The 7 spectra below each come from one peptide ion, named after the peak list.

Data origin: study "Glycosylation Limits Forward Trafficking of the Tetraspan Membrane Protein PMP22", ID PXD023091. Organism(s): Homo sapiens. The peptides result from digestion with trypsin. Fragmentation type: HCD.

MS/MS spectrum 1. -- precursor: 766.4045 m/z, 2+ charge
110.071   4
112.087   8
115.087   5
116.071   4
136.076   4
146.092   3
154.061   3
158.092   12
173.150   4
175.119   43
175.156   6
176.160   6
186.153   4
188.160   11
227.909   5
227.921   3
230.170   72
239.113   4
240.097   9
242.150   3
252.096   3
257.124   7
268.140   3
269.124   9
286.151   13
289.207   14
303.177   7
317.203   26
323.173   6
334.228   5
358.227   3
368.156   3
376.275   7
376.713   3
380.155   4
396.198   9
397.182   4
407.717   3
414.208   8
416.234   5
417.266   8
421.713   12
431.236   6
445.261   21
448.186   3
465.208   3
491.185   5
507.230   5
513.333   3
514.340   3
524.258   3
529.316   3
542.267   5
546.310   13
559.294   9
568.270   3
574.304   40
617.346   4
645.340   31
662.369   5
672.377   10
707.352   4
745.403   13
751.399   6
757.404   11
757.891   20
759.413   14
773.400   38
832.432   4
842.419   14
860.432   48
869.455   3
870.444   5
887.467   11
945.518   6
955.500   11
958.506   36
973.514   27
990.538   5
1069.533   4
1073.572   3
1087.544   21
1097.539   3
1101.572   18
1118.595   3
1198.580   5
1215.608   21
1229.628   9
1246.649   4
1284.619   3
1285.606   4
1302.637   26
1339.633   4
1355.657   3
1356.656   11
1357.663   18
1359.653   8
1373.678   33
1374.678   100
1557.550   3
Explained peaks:
175.119: y1 +R
303.177: y2 +Q
431.236: y3 +Q
559.294: y4 +Q
672.377: y5 +L
759.413: y6 +S
887.467: y7 +Q
958.506: y8 +A
1087.544: y9 +E
1215.608: y10 +Q
317.203: b1 +(tmt)-S
445.261: b2 +Q
574.304: b3 +E
645.340: b4 +A
773.400: b5 +Q
860.432: b6 +S
973.514: b7 +L
1101.572: b8 +Q
1229.628: b9 +Q
158.092: y1-17
286.151: y2-17
414.208: y3-17
542.267: y4-17
869.455: y7-18
870.444: y7-17
1069.533: y9-18
1198.580: y10-17
842.419: b6-18
955.500: b7-18
289.207: a1
417.266: a2
546.310: a3
617.346: a4
745.403: a5
832.432: a6
945.518: a7
1073.572: a8
757.404: prec-18^2
757.891: prec-17^2
242.150: int LQ
257.124: int QQ
112.087: immonium R-17
230.170: intact tag
Best hit: (tmt)-SQEAQSLQQQR
Estimated confidence: confident
PTMs: a TMT 6/10/11-plex tag on the N-terminus

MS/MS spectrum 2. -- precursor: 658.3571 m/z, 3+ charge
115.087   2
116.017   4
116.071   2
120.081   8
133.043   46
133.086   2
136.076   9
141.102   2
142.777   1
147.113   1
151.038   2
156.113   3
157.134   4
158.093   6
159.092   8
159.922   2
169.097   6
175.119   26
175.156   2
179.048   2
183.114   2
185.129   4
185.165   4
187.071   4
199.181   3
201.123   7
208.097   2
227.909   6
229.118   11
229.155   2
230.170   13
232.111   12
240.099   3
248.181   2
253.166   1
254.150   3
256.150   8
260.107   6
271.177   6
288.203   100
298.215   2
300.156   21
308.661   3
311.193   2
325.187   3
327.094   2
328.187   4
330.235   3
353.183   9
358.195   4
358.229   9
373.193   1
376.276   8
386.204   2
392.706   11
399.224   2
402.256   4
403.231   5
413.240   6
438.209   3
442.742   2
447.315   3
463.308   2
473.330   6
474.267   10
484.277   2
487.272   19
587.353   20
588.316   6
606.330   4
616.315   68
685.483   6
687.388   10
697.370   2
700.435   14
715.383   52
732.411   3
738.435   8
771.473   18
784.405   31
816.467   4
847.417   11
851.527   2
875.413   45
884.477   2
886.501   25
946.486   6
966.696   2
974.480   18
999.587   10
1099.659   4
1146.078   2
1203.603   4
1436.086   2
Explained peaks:
175.119: y1 +R
288.203: y2 +I
403.231: y3 +D
474.267: y4 +A
587.353: y5 +L
700.435: y6 +L
771.473: y7 +A
886.501: y8 +D
999.587: y9 +I
358.229: b1 +(tmt)-Q
487.272: b2 +E
616.315: b3 +E
715.383: b4 +V
875.413: b5 +C(cam)
974.480: b6 +V
158.093: y1-17
271.177: y2-17
386.204: y3-17
697.370: b4-18
330.235: a1
588.316: a3
687.388: a4
847.417: a5
946.486: a6
157.134: int AL-28
185.129: int AL
187.071: int DA
201.123: int EV-28
229.118: int EV
232.111: int VC(cam)-28
260.107: int VC(cam)
298.215: int ALL
300.156: int IDA
328.187: int VID
373.193: int C(cam)VI
399.224: int VIDA
413.240: int IDAL
133.043: immonium C(cam)
230.170: intact tag
Best hit: (tmt)-QEEVC(cam)VIDALLADIR
Estimated confidence: confident
PTMs: a TMT 6/10/11-plex tag on the N-terminus and carbamidomethylation on C5

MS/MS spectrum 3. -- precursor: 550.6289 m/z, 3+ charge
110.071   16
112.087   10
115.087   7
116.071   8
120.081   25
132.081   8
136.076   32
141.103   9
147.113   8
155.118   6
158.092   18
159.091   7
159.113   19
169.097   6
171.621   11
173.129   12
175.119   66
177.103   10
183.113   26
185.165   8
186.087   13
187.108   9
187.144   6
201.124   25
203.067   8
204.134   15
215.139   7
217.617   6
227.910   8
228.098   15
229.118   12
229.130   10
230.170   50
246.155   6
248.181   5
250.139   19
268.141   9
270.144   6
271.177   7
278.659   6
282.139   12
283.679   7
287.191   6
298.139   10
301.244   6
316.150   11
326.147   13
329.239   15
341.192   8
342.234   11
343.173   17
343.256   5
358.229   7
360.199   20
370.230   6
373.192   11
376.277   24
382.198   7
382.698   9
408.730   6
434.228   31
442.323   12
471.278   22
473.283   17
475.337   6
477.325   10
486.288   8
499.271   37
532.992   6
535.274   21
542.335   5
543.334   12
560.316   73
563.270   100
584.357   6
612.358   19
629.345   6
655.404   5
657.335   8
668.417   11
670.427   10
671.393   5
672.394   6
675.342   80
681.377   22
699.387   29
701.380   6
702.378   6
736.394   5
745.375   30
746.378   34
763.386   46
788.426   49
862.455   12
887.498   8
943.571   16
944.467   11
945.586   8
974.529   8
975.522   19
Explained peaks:
175.119: y1 +R
246.155: y2 +A
360.199: y3 +N
473.283: y4 +L
560.316: y5 +S
675.342: y6 +D
788.426: y7 +L
887.498: y8 +V
974.529: y9 +S
287.191: b1 +(tmt)-G
434.228: b2 +M(ox)
563.270: b3 +E
763.386: b5 +LS
862.455: b6 +V
158.092: y1-17
229.130: y2-17
343.173: y3-17
657.335: y6-18
370.230: b2-64
499.271: b3-64
612.358: b4-64
699.387: b5-64
745.375: b5-18
535.274: a3
159.113: int SV-28
169.097: int SV-18
173.129: int LS-28
183.113: int LS-18
186.087: int NA
187.108: int SV
201.124: int LS
203.067: int DS
229.118: int LD
298.139: int LDS-18
316.150: int LDS
112.087: immonium R-17
230.170: intact tag
Best hit: (tmt)-GM(ox)ELSVLDSLNAR
Estimated confidence: confident
PTMs: a TMT 6/10/11-plex tag on the N-terminus and oxidation on M2

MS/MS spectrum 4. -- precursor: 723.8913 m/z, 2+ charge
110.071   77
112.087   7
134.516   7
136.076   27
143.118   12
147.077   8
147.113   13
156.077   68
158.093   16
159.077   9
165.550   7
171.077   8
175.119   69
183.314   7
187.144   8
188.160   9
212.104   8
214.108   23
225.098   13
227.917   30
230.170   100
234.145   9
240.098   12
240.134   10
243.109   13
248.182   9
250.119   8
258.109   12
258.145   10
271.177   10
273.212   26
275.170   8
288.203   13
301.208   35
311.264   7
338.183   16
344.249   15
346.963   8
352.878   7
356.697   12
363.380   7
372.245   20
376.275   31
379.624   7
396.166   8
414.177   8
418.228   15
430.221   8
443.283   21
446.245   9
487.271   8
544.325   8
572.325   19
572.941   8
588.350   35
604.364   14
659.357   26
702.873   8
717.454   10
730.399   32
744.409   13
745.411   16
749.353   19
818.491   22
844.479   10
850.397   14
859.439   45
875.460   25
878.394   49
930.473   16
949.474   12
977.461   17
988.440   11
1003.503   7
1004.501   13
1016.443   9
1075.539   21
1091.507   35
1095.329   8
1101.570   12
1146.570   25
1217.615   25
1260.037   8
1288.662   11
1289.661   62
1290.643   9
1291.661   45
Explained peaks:
175.119: y1 +R
288.203: y2 +I
588.350: y5 +AQT
875.460: y8 +SAE
1004.501: y9 +E
1075.539: y10 +A
1146.570: y11 +A
301.208: b1 +(tmt)-A
372.245: b2 +A
443.283: b3 +A
572.325: b4 +E
659.357: b5 +S
730.399: b6 +A
859.439: b7 +E
930.473: b8 +A
158.093: y1-17
271.177: y2-17
273.212: a1
344.249: a2
112.087: immonium R-17
230.170: intact tag
Best hit: (tmt)-AAAESAEAQTIR
Estimated confidence: confident
PTMs: a TMT 6/10/11-plex tag on the N-terminus

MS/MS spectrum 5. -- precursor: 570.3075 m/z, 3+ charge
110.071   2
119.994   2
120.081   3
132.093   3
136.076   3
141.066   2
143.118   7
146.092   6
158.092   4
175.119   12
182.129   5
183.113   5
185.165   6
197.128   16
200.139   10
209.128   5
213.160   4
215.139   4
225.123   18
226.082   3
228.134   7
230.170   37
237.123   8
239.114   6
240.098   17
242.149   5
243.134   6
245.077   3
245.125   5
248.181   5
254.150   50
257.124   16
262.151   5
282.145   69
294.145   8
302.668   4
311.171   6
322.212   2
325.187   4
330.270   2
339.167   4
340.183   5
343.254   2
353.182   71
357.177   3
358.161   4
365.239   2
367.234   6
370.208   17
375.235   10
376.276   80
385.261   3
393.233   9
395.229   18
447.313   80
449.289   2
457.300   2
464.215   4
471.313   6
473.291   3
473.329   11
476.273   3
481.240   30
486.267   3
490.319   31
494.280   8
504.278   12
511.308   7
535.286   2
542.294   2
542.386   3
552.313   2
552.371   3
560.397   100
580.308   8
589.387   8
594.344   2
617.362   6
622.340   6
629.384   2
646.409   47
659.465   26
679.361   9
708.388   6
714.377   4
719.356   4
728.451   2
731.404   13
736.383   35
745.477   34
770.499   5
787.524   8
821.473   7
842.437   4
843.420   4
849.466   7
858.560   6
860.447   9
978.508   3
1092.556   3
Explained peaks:
175.119: y1 +R
262.151: y2 +S
375.235: y3 +L
504.278: y4 +E
617.362: y5 +L
731.404: y6 +N
860.447: y7 +E
393.233: b1 +(tmt)-Y
494.280: b2 +T
622.340: b3 +Q
679.361: b4 +G
736.383: b5 +G
849.466: b6 +L
978.508: b7 +E
1092.556: b8 +N
158.092: y1-17
245.125: y2-17
486.267: y4-18
714.377: y6-17
842.437: y7-18
843.420: y7-17
535.286: y10-18^2
476.273: b2-18
719.356: b5-17
365.239: a1
594.344: a3
708.388: a5
821.473: a6
136.076: immonium Y
230.170: intact tag
Best hit: (tmt)-YTQGGLENLELSR
Estimated confidence: confident
PTMs: a TMT 6/10/11-plex tag on the N-terminus

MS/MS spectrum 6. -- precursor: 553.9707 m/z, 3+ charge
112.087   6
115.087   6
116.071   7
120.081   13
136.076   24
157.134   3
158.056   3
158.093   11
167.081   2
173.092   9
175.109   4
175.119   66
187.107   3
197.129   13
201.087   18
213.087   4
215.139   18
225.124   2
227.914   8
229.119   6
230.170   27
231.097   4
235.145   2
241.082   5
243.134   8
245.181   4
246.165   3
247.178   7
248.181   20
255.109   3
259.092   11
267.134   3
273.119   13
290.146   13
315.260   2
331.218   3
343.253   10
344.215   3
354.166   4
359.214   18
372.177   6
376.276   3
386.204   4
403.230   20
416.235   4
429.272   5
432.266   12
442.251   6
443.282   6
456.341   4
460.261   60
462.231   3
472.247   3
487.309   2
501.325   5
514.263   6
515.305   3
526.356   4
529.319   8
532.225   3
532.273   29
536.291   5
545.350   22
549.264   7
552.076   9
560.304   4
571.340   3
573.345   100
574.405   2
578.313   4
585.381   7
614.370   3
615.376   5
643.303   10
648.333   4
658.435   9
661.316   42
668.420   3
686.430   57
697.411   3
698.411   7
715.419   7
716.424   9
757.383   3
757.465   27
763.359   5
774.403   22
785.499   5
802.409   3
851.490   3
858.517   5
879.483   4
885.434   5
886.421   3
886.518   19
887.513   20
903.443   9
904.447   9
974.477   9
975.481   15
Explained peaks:
175.119: y1 +R
290.146: y2 +D
403.230: y3 +L
532.273: y4 +E
661.316: y5 +E
774.403: y6 +I
903.443: y7 +E
974.477: y8 +A
359.214: b1 +(tmt)-E
460.261: b2 +T
573.345: b3 +L
686.430: b4 +I
757.465: b5 +A
158.093: y1-17
273.119: y2-17
386.204: y3-17
514.263: y4-18
643.303: y5-18
885.434: y7-18
886.421: y7-17
442.251: b2-18
668.420: b4-18
331.218: a1
432.266: a2
545.350: a3
658.435: a4
173.092: int AE-28
197.129: int TL-18
201.087: int AE
215.139: int TL
225.124: int EI-18
229.119: int LD
231.097: int EE-28
241.082: int EE-18
243.134: int EI
259.092: int EE
354.166: int EIE-18
372.177: int EIE
112.087: immonium R-17
230.170: intact tag
904.447: y7 13C
Best hit: (tmt)-ETLIAEIEELDR
Estimated confidence: confident
PTMs: a TMT 6/10/11-plex tag on the N-terminus

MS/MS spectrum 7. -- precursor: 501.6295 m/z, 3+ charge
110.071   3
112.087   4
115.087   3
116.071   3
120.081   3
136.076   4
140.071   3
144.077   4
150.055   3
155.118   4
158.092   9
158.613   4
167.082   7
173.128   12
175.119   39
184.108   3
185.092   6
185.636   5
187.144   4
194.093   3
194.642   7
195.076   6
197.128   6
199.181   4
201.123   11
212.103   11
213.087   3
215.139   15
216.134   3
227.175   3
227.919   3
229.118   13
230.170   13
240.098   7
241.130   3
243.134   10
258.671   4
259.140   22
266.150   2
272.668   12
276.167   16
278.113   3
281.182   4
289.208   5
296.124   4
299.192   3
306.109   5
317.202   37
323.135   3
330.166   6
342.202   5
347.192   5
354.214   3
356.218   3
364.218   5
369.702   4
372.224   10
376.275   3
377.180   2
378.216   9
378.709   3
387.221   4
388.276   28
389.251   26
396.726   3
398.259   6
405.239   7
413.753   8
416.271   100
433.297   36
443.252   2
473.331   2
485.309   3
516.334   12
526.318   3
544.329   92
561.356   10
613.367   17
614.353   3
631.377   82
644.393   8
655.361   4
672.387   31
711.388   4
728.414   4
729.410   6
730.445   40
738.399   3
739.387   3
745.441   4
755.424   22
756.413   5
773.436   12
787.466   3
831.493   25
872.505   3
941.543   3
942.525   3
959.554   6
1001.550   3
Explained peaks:
175.119: y1 +R
276.167: y2 +T
389.251: y3 +L
631.377: y5 +EL
730.445: y6 +V
831.493: y7 +T
959.554: y8 +Q
317.202: b1 +(tmt)-S
416.271: b2 +V
544.329: b3 +Q
672.387: b4 +Q
773.436: b5 +T
872.505: b6 +V
1001.550: b7 +E
158.092: y1-17
259.140: y2-17
372.224: y3-17
485.309: y4-17
613.367: y5-18
614.353: y5-17
941.543: y8-18
942.525: y8-17
398.259: b2-18
526.318: b3-18
655.361: b4-17
755.424: b5-18
756.413: b5-17
289.208: a1
388.276: a2
516.334: a3
644.393: a4
745.441: a5
173.128: int TV-28
187.144: int LT-28
197.128: int LT-18
199.181: int LL-28
201.123: int TV
215.139: int LT
227.175: int LL
229.118: int VE
243.134: int EL
330.166: int TVE
342.202: int VEL
356.218: int ELL
443.252: int TVEL
112.087: immonium R-17
230.170: intact tag
Best hit: (tmt)-SVQQTVELLTR
Estimated confidence: confident
PTMs: a TMT 6/10/11-plex tag on the N-terminus